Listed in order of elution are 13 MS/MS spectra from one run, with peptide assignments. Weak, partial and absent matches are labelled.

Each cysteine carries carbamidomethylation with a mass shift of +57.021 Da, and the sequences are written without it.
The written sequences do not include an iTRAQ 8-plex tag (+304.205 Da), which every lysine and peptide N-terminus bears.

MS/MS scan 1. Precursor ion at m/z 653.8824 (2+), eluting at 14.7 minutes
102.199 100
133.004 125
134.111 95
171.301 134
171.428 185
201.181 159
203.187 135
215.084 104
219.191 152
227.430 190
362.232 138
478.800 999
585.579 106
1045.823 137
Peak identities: -
Best candidate: unassigned

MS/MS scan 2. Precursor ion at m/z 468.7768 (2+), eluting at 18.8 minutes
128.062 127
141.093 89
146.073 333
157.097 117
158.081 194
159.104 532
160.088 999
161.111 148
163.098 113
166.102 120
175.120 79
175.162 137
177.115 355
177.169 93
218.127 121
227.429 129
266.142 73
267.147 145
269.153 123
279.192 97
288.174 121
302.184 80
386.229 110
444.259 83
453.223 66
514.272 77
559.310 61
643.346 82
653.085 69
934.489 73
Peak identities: -
Best candidate: no confident match

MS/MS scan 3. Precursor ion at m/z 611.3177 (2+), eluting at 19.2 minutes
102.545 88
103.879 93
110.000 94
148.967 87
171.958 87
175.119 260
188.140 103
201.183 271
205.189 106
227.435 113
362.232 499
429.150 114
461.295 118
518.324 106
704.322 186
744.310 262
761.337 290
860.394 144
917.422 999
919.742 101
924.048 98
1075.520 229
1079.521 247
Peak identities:
  362.23 b1
  761.34 y7
  744.31 y7-NH3
  175.12 y1
  704.32 y6
  860.39 y8
  461.30 b2
  518.32 b3
Best candidate: GVGPGCNTR (more likely than not, 70%); anything else (less likely, 30%)

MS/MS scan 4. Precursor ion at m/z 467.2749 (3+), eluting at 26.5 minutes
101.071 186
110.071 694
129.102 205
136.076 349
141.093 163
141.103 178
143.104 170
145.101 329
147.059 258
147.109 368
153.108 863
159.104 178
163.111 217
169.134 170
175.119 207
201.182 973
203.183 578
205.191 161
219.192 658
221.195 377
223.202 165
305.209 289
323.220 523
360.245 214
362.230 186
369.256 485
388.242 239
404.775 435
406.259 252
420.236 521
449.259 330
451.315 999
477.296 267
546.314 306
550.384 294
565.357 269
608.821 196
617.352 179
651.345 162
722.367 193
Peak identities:
  451.32 y1
  546.31 b3
  362.23 b1
  101.07 imm Q
  617.35 b4
Best candidate: GPSAFQGK (about even, 45%); anything else (about even, 55%)

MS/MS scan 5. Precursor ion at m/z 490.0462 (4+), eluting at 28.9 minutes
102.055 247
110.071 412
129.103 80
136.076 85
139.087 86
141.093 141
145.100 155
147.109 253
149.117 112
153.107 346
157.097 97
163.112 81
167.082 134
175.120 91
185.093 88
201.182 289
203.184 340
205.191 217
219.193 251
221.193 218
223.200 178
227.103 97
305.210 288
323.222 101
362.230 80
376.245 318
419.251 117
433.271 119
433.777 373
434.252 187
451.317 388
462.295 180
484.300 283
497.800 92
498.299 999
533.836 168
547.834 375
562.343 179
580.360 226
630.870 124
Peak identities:
  498.30 b3²⁺
  451.32 y1
  547.83 b4²⁺
  433.78 b2²⁺
  305.21 whole tag
  102.06 imm E
  580.36 y2
  434.25 b1
  562.34 y2-H2O
  630.87 b6-H2O²⁺
Best candidate: EKEVPSVEK (highly likely, 90%)
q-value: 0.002

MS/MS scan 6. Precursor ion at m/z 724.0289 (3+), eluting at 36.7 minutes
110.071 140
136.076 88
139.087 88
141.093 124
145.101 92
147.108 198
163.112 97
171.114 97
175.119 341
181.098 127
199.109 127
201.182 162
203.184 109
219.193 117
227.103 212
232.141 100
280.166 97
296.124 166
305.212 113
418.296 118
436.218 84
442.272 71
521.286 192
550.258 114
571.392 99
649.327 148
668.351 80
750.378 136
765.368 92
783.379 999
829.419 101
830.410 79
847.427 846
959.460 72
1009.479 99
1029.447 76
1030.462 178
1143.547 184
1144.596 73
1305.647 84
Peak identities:
  783.38 b4
  847.43 y8
  175.12 y1
  227.10 int. PE
  521.29 b2
  649.33 y6
  750.38 y7
  199.11 int. PT
  181.10 int. PT-H2O
  550.26 y5
  305.21 whole tag
  829.42 y8-H2O
  1009.48 b6
  171.11 int. AV
  765.37 b4-H2O
  436.22 y4
  668.35 b3
  830.41 y8-NH3
Best candidate: SEFDPESGAVPTVNSSSR (highly likely, 90%)
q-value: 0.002
Source protein: Transport and Golgi organization protein 1 homolog (MIA3, A0A452FCS5)

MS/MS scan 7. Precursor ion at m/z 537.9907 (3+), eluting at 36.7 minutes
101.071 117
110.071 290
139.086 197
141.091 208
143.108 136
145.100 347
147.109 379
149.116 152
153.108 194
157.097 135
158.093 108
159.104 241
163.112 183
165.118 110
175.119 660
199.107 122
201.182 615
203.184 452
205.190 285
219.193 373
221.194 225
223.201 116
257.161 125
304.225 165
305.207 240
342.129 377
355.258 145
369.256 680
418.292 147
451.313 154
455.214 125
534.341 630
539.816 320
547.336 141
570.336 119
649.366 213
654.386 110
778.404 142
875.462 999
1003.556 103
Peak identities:
  875.46 y7
  369.26 b1²⁺
  175.12 y1
  534.34 y4
  342.13 int. PED
  539.82 b4²⁺
  649.37 y5
  778.40 y6
  257.16 y2-NH3
  455.21 int. PEDL
  158.09 y1-NH3
Best candidate: KPEDLFVR (highly likely, 90%)
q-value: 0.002

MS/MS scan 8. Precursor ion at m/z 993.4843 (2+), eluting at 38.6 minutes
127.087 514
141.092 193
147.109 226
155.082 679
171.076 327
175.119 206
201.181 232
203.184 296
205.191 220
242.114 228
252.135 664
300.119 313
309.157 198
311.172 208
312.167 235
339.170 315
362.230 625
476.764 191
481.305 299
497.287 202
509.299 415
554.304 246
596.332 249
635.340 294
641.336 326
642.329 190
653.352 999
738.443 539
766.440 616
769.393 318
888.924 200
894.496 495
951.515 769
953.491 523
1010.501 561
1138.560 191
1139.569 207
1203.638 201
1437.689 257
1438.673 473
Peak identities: -
Best candidate: no reliable match

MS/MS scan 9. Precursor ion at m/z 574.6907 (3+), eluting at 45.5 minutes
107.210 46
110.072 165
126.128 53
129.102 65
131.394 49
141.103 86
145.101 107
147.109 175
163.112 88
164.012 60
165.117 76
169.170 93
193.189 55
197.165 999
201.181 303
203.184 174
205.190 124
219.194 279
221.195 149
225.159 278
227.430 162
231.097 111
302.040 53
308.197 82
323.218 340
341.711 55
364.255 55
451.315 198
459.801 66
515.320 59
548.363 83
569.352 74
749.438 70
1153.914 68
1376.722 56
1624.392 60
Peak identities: -
Best candidate: no peptide assigned

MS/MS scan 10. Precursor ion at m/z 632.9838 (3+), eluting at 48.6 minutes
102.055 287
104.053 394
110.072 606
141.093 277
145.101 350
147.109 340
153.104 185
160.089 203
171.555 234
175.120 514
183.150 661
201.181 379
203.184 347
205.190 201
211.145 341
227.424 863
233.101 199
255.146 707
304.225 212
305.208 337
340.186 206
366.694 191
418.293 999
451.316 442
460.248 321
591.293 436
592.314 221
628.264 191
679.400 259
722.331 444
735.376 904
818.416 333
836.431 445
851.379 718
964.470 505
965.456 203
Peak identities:
  418.29 b1
  735.38 b4
  851.38 y7
  255.15 y2-NH3
  183.15 int. PL-CO
  175.12 y1
  964.47 y8
  836.43 b5
  722.33 y6
  591.29 y5
  104.05 imm M
  211.15 int. PL
  818.42 b5-H2O
  460.25 y4
  102.06 imm E
  340.19 int. PLE
Best candidate: ISDDTPLEMMTSPR (almost certain, 99%)
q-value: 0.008

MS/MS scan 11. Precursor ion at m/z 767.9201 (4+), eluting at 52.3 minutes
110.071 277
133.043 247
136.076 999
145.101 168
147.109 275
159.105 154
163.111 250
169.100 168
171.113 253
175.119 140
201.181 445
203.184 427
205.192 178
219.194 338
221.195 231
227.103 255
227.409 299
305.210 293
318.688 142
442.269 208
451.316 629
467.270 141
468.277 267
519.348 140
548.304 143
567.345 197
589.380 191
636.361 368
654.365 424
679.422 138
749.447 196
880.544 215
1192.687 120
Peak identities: -
Best candidate: no peptide assigned

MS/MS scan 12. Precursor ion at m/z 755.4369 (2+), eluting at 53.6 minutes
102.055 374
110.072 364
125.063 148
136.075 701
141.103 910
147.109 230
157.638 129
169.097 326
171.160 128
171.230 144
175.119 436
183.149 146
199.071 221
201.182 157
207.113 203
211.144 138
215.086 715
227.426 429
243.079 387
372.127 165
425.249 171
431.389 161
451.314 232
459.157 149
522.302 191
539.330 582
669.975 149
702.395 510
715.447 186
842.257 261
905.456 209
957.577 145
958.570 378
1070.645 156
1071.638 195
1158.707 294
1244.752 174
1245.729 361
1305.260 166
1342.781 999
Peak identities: -
Best candidate: unidentified

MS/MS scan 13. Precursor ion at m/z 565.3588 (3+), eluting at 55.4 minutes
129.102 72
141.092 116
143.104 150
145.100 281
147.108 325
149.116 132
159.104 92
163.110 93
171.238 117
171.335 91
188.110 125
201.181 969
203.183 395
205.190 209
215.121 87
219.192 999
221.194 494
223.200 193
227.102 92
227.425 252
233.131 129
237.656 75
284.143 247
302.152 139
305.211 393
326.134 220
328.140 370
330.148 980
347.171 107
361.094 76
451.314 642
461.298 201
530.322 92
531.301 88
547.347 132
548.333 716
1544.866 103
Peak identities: -
Best candidate: unknown

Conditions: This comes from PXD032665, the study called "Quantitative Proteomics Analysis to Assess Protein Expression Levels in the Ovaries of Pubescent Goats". The material is from Capra hircus. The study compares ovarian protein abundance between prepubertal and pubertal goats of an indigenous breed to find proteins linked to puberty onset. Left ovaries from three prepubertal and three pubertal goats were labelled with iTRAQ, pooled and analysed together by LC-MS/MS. Conditions of this sample: strain: Anhui white goat; material: ovary; itraq mix: prepubertal and pubertal ovaries. Protease used: trypsin. Spectra were acquired on Q Exactive HF.